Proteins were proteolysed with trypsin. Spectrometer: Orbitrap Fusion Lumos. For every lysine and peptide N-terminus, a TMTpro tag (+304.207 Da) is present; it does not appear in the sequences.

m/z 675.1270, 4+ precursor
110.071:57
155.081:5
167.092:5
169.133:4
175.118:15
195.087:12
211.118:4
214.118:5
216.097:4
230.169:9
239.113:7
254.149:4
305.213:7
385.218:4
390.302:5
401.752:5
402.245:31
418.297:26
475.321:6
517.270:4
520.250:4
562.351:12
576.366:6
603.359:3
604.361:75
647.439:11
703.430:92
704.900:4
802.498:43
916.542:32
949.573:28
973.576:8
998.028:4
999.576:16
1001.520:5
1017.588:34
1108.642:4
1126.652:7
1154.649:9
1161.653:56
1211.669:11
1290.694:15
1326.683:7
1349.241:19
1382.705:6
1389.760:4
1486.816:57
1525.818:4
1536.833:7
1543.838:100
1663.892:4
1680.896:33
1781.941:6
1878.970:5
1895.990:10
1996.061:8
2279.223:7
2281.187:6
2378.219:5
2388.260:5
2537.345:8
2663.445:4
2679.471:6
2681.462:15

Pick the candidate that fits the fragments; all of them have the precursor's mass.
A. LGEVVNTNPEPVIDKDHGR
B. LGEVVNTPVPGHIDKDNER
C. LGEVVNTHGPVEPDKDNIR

LGEVVNTHGPVEPDKDNIR, candidate C.

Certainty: very strong, 99%
Peak labels:
110.071: immonium H
155.081: internal-GP
167.092: internal-HG-CO
175.118: y1
195.087: internal-HG
211.118: internal-TH-CO
214.118: internal-VN
216.097: internal-NT
239.113: internal-TH
254.149: internal-GPV
305.213: whole tag
385.218: y3-NH3
390.302: a1
402.245: y3
418.297: b1
475.321: b2
517.270: y4
576.366: a3
604.361: b3
703.430: b4
802.498: b5
916.542: b6
949.573: y5
998.028: y15^2+
999.576: b7-H2O
1017.588: b7
1126.652: a8
1154.649: b8
1161.653: y7
1211.669: b9
1290.694: y8
1349.241: parent^2+
1389.760: y9
1486.816: y10
1525.818: y11-H2O
1536.833: b12
1543.838: y11
1680.896: y12
1781.941: y13
1878.970: y14-NH3
1895.990: y14
2279.223: b16-NH3